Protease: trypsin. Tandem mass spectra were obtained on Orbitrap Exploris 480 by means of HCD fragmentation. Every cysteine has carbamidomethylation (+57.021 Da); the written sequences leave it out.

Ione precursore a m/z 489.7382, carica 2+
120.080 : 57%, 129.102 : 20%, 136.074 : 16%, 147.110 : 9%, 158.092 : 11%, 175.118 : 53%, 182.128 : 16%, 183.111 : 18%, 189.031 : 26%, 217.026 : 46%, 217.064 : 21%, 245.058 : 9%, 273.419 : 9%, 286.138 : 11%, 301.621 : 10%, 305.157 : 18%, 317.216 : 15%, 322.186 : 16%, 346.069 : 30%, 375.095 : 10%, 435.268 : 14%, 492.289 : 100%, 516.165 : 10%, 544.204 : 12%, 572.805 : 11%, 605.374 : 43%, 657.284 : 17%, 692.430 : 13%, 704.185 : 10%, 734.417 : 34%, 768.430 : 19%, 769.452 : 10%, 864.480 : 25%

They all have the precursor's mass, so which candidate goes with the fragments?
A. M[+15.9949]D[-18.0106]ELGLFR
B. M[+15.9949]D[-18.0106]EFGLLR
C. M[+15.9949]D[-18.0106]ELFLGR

M[+15.9949]D[-18.0106]ELGLFR (A). Tally of matched b and y ions: 9 for A, 4 for B and 5 for C.

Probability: 90%
What each peak is:
ion	m/z
y1	175.12
y2	322.19
y3	435.27
y4	492.29
y5	605.37
y6	734.42
b2	245.06
b5	544.20
b6	657.28
y1-NH3	158.09
y2-NH3	305.16
a2	217.06
imm. F	120.08